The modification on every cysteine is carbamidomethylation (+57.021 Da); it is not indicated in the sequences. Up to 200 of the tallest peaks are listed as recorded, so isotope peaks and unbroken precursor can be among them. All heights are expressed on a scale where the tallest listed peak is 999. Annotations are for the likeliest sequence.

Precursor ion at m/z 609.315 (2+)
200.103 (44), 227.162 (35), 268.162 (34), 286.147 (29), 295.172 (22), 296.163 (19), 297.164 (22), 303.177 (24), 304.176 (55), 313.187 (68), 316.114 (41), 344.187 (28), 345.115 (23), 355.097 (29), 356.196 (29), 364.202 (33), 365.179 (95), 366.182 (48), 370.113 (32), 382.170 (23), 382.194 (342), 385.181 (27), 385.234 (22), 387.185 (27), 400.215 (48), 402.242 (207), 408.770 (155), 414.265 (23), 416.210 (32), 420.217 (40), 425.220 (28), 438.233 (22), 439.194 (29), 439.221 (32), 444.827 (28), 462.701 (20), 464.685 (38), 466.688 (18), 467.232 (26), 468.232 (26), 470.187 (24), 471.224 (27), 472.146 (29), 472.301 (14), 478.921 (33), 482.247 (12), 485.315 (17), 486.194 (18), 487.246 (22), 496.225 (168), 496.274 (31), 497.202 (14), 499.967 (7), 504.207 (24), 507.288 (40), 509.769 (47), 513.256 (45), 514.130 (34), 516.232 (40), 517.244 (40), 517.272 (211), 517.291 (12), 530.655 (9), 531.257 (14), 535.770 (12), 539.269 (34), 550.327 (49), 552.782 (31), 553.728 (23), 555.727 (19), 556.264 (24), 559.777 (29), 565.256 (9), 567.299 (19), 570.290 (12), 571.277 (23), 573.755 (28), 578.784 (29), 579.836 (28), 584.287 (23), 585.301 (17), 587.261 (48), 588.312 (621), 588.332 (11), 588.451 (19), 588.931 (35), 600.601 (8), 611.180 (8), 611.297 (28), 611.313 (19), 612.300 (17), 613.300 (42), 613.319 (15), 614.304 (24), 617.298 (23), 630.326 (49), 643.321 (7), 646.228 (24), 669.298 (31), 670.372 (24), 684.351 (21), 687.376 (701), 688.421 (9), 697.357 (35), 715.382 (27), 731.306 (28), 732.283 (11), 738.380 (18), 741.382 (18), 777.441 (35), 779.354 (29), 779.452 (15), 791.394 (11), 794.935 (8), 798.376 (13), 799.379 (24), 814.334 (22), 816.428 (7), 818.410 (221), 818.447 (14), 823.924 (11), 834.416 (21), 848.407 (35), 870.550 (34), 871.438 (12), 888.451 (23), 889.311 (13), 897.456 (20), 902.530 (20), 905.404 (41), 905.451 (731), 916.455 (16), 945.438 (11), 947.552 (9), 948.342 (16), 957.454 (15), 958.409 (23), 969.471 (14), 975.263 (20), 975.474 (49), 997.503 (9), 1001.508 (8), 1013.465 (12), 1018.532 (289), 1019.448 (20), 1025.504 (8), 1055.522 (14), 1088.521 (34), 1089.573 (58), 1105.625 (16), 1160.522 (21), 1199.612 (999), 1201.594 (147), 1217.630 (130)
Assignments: y9 = 905.45; y7 = 687.38; y6 = 588.31; y10 = 1018.53; y8 = 818.41; y5 = 517.27; y4 = 402.24; parent = 1217.63; b3 = 313.19; y11 = 1089.57; b6 = 630.33; b4 = 400.22; y10(2+) = 509.77; b5-18 = 513.26; b2 = 200.10; b6-17 = 613.30; y3-17 = 286.15; y7(2+) = 344.19; y3 = 303.18; b6-17 13C = 614.30; y6-17 = 571.28; b3-18 = 295.17; b9-18 = 897.46; b3-17 = 296.16; b10-17 = 969.47; b5 = 531.26; b8-18 = 798.38; y6-18 = 570.29; b11-18 = 1025.50; y10-17 = 1001.51
Leading candidate: QALSMVADVAGR
Probability: 0.99
Modifications: none | Formula: C50H88N16O17S | Matched intensity: 45% | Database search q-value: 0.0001 | Protein: Nitrogen regulatory IIA protein (CCNA_03710, A0A0H3CDT8) | Residues: 49-60 | Protein's organism: Caulobacter vibrioides | Precursor neutral mass: 1216.615 Da

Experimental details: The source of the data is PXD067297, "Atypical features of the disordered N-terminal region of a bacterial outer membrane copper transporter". organism=Caulobacter vibrioides NA1000. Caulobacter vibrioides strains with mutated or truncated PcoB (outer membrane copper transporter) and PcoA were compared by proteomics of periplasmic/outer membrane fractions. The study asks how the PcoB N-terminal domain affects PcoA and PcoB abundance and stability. Experimental condition: strain: NA1000; medium: PYE. Proteins were subjected to digestion with trypsin. What were the spectra measured on? timsTOF Pro.